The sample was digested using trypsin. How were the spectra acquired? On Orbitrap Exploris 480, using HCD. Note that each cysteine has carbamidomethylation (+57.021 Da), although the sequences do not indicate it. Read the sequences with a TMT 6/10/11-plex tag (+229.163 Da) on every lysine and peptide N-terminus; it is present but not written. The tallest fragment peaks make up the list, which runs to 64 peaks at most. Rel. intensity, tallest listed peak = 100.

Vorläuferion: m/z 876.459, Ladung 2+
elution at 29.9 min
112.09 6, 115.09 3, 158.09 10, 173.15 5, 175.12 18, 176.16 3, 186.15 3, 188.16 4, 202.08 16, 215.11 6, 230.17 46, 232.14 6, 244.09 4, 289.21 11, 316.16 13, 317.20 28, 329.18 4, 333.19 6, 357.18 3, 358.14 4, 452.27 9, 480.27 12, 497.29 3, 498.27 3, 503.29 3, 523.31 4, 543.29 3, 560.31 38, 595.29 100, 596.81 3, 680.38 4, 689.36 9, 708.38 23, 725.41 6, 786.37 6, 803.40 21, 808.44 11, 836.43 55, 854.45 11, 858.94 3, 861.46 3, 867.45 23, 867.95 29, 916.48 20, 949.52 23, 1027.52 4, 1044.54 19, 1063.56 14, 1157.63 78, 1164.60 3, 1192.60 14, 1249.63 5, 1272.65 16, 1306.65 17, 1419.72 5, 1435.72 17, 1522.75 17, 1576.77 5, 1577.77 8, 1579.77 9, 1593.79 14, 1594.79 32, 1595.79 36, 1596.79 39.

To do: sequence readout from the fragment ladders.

The precursor, m/z 876.459 with charge state 2+, has neutral mass 1750.903 Da.

y series from the C-terminal end, starting value H2O + H+ (19.018):
y1 175.12: +156.10 = R
y2 232.14: +57.02 = G
y3 333.19: +101.05 = T
y5 503.29: +170.10 = tentatively A + V, or G + L/I, order unknown
y6 560.31: +57.02 = G
y7 689.36: +129.05 = E
y8 803.40: +114.04 = N
y9 916.48: +113.08 = L/I
y10 1044.54: +128.06 = Q
y11 1157.63: +113.09 = L/I
y12 1272.65: +115.02 = D
y13 1435.72: +163.07 = Y
Gap between the last y ion and the whole peptide (MH+): 316.19 = S with the terminal +229.16

With a proton (1.007) as the starting point, the b ladder from the N-terminus reads:
b1 317.20: +316.19 = S with the terminal +229.16
b2 480.27: +163.07 = Y
b3 595.29: +115.02 = D
b4 708.38: +113.09 = L/I
b5 836.43: +128.05 = Q
b6 949.52: +113.09 = L/I
b7 1063.56: +114.04 = N
b8 1192.60: +129.04 = E
b9 1249.63: +57.03 = G
b10 1306.65: +57.02 = G
b11 1419.72: +113.07 = L/I
From the final b ion to the full peptide (MH+, water subtracted): 314.18 = a gap that this step does not resolve

The matched sequence, SYDLQINEGGITGR, has a theoretical mass of 1750.905 Da. These steps cannot tell L from I.

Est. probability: 99%
Matched peaks:
595.29	b3
1157.63	y11
836.43	b5
230.17	tag ion
560.31	y6
867.95	prec-NH3++
317.20	b1
708.38	b4
867.45	prec-H2O++
949.52	b6
803.40	y8
916.48	y9
1044.54	y10
175.12	y1
1435.72	y13
1306.65	b10
1272.65	y12
1192.60	b8
1063.56	b7
316.16	y3-NH3
480.27	b2
808.44	a5
289.21	a1
158.09	y1-NH3
452.27	a2
689.36	y7
333.19	y3
232.14	y2
786.37	y8-NH3
215.11	y2-NH3
112.09	imm R-NH3
1249.63	b9
1419.72	b11
358.14	internal NEGG
244.09	internal NE
329.18	internal GGIT
1027.52	y10-NH3
680.38	a4
503.29	y5
543.29	y6-NH3
357.18	internal DLQ